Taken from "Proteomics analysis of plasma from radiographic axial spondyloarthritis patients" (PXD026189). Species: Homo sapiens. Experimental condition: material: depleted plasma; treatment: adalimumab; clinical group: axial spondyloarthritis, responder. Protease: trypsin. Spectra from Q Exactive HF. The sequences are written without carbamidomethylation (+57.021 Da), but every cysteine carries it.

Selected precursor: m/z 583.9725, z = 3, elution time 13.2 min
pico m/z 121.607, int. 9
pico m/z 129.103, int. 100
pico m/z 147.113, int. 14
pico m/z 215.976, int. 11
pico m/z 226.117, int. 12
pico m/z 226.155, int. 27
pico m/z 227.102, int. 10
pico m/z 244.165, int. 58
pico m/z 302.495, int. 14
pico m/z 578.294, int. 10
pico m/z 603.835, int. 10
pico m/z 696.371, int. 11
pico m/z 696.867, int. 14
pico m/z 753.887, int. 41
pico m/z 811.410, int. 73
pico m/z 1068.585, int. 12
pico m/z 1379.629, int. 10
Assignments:
mz,ion
147.113,y1
244.165,y2
1068.585,y8
696.371,y11^2+
811.410,y13^2+
753.887,b12^2+
129.103,y1-H2O
226.155,y2-H2O
226.117,b2-H2O
227.102,b2-NH3
578.294,p-NH3^3+
696.867,y11^2+ 13C
Ranked matches:
#1 KDN[+0.9840]SVHWERPQKPK (0.35)
#2 KDNSVHWERPQ[+0.9840]KPK (0.05)
Positional isomers that this scan does not fully resolve.
Observed mass: 1748.896 Da